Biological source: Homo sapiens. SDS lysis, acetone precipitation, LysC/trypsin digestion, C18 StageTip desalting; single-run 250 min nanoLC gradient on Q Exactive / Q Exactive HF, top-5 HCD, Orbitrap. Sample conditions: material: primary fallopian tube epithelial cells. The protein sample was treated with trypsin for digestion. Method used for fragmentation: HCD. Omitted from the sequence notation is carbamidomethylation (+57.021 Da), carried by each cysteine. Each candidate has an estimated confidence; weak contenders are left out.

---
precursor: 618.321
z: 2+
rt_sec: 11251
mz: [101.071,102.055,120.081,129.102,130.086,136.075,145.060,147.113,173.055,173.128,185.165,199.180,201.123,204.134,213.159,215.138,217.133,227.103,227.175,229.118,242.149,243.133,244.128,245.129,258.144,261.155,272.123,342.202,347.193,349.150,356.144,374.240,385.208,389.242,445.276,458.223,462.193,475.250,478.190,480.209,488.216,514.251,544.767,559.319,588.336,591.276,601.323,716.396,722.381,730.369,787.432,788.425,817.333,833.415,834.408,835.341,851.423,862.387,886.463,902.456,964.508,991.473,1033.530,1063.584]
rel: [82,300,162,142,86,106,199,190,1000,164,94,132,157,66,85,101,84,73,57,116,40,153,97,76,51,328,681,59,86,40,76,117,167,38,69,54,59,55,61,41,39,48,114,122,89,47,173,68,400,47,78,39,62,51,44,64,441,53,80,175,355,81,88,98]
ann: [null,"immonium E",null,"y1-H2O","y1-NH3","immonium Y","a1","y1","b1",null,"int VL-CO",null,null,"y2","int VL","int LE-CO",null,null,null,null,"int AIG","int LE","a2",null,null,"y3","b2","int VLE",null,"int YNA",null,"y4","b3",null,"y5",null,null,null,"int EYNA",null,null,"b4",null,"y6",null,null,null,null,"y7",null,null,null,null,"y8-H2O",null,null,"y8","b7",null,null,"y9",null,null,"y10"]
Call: (+43.01)-EVLEYNAIGGK
Assignment confidence: 0.90
Mods: carbamylation on the N-terminus
Formula: C54H86N14O19
Theoretical neutral mass: 1234.6194 Da
Precursor neutral mass: 1234.627 Da